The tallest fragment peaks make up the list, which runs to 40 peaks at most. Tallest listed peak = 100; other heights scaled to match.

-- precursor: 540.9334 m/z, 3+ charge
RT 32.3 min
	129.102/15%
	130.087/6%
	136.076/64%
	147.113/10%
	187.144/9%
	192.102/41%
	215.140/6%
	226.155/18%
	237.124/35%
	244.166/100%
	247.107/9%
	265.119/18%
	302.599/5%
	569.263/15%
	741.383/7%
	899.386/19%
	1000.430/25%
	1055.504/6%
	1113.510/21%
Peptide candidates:
1. YTLTSGADAPERDPK (confidence 90%)
PTMs: none | Formula: C69H109N19O26 | Bonds covered: 5 of 14 | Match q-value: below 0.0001 | Precursor neutral mass: 1619.778 Da
Fragment annotation: 147.11: y1 +K; 244.17: y2 +P; 741.38: y6; 1055.50: y10; 265.12: b2 +YT; 129.10: y1-H2O; 130.09: y1-NH3; 226.16: y2-H2O; 247.11: b2-H2O; 237.12: a2; 187.14: int(TL-CO); 215.14: int(TL); 136.08: Imm-Y

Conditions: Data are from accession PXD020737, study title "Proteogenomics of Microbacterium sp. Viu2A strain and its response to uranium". Organism: Microbacterium sp. Experimental condition: strain: Viu2A. Protein cleavage by trypsin. The instrument used was Q Exactive HF.